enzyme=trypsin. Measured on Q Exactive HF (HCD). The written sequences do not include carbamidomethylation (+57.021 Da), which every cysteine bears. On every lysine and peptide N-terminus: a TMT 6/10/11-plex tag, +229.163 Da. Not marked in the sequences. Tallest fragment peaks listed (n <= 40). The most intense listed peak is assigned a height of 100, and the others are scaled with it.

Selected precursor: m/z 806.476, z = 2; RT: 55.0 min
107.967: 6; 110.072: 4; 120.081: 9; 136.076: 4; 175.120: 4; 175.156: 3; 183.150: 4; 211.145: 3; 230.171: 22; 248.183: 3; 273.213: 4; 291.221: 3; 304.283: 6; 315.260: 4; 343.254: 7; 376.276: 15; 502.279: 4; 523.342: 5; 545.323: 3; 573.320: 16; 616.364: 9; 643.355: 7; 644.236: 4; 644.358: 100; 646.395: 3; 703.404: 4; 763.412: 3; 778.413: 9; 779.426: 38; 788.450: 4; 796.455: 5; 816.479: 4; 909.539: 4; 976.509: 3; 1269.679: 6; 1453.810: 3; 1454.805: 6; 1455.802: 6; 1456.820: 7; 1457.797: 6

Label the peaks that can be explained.
mz,ion
779.426,y4-NH3
230.171,intact tag
376.276,y1
120.081,imm F
343.254,b1
1269.679,y8
796.455,y4
523.342,y2
909.539,y5
703.404,b4
816.479,b5
315.260,a1
976.509,b6

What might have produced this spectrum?
  ISCLLCIFK, 0.99